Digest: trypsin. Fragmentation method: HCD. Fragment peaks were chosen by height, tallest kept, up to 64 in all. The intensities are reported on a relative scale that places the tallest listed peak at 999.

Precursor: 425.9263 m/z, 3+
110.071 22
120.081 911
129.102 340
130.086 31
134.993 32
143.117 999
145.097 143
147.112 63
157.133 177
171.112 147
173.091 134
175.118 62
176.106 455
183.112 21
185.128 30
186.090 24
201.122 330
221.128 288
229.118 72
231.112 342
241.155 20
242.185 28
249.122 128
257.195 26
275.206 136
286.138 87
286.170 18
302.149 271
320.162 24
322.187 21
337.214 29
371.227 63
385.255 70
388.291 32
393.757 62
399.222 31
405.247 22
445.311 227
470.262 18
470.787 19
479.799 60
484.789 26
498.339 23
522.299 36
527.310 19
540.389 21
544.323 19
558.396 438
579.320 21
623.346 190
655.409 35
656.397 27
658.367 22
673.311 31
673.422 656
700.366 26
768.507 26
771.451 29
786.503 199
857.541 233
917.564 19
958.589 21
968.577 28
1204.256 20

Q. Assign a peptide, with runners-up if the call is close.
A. GLFTAIN(deam)LGLKK
Posterior probability: 0.99

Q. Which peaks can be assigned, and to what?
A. [(147.112, "y1"), (275.206, "y2"), (388.291, "y3"), (445.311, "y4"), (558.396, "y5"), (673.422, "y6"), (337.214, "y6++"), (786.503, "y7"), (393.757, "y7++"), (857.541, "y8"), (958.589, "y9"), (479.799, "y9++"), (171.112, "b2"), (129.102, "y1-H2O"), (130.086, "y1-NH3"), (257.195, "y2-H2O"), (656.397, "y6-NH3"), (544.323, "y10-H2O++"), (700.366, "b7-H2O"), (143.117, "a2"), (145.097, "int(TA-CO)"), (157.133, "int(AI-CO)"), (173.091, "int(TA)"), (185.128, "int(AI)"), (201.122, "int(IN(deam)-CO)"), (221.128, "int(FT-CO)"), (229.118, "int(IN(deam))"), (231.112, "int(FT-H2O)"), (242.185, "int(LK)"), (249.122, "int(FT)"), (286.138, "int(N(deam)LG)"), (302.149, "int(FTA-H2O)"), (320.162, "int(FTA)"), (399.222, "int(IN(deam)LG)"), (120.081, "immonium F")]

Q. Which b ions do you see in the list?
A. b2.

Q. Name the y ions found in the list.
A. y1, y2, y3, y4, y5, y6, y7, y8 and y9.

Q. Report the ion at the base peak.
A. Peak m/z 143.117 -> a2: the first 2 residues (GL), charge 1+, minus CO.

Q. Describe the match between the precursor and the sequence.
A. We calculate m/z 425.9272, so the error is -2.2 ppm.